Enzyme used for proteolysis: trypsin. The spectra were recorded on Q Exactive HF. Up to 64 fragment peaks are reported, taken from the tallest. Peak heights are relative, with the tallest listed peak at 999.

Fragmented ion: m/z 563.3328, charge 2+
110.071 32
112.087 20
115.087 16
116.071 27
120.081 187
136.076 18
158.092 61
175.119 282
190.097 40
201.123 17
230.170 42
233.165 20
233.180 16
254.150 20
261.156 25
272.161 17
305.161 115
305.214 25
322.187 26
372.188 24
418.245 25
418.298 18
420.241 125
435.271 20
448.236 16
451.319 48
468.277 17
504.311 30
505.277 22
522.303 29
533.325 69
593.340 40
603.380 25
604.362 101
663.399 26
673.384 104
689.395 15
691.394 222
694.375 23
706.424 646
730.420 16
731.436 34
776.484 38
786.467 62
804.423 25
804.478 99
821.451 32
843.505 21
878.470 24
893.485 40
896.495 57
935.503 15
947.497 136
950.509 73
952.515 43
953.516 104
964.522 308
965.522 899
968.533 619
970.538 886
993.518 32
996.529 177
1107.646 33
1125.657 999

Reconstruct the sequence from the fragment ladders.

Precursor (2+) at m/z 563.3328: neutral mass 1124.651 Da.

y ions: C-terminus first, starting mass water plus a proton (19.018):
y1 175.119: +156.101 = R
y2 322.187: +147.068 = F
y3 435.271: +113.084 = L/I
y4 522.303: +87.032 = S
y5 593.340: +71.037 = A
y6 706.424: +113.084 = L/I
Intact peptide (MH+) less the final y ion: 419.23 = D with the terminal +304.21

b series from the N-terminal end, starting value H+ (1.007):
b1 420.241: +419.234 = D with the terminal +304.21
b2 533.325: +113.084 = L/I
b3 604.362: +71.037 = A
b4 691.394: +87.032 = S
b5 804.478: +113.084 = L/I
The last b ion falls 303.17 short of MH+ minus water, which corresponds to tentatively F + R, order unknown

Peptide matched to the spectrum: (+304.21)-DIASLFR, computed mass 1124.651 Da. Telling L from I takes more than these masses.

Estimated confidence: high
Peak labels: 112.087 (Imm-R-NH3); 120.081 (Imm-F); 158.092 (y1-NH3); 175.119 (y1); 254.150 (int. IAS-H2O); 272.161 (int. IAS); 305.161 (y2-NH3); 305.214 (whole tag); 322.187 (y2); 418.245 (y3-NH3); 420.241 (b1); 435.271 (y3); 505.277 (y4-NH3); 522.303 (y4); 533.325 (b2); 593.340 (y5); 604.362 (b3); 663.399 (a4); 673.384 (b4-H2O); 689.395 (y6-NH3); 691.394 (b4); 706.424 (y6); 776.484 (a5); 786.467 (b5-H2O); 804.478 (b5); 1125.657 (parent)